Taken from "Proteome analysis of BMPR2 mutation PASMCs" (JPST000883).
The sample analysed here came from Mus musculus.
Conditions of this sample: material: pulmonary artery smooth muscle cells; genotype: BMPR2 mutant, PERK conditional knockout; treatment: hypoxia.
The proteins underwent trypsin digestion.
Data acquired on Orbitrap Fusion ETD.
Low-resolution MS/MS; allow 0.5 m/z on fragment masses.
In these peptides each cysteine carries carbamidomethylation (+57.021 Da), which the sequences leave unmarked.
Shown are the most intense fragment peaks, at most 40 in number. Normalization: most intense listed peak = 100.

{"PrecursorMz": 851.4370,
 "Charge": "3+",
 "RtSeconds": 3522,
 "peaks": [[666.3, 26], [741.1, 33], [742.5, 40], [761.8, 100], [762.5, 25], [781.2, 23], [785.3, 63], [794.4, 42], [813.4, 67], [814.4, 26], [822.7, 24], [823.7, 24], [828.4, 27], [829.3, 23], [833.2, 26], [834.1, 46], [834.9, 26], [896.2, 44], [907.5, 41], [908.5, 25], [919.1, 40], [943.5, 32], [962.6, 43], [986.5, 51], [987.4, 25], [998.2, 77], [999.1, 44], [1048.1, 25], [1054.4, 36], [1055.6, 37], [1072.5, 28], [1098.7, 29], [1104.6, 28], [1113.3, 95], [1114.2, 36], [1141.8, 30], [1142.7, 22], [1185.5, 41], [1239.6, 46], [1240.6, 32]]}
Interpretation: DLVPSRCDELKGQFLQLSQYR (0.99)
Modifications: only the fixed ones; Elemental formula: C111H178N32O35S; Calculated mass: 2551.2853 Da; Precursor mass error: +1.5 ppm; Cleavages seen: 10 of 20; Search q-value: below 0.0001; Protein: GDH/6PGL endoplasmic bifunctional protein (H6pd, Q8CFX1); Species: Mus musculus; Precursor neutral mass: 2551.289 Da; Order not fixed by the main ion series: L2-V3, P4-C7, D8-E9, G12-Q13, L17-R21
Interpreted peaks: 666.3 is y5+ | 794.4 is y6+ | 907.5 is y7+ | 1054.4 is y8+ | 1239.6 is y10+ | 741.1 is y12++ | 1113.3 is y18++ | 742.5 is y18+++ | 813.4 is y20+++ | 828.4 is b7+ | 1072.5 is b9+ | 1185.5 is b10+ | 908.5 is y7+ 13C | 1240.6 is y10+ 13C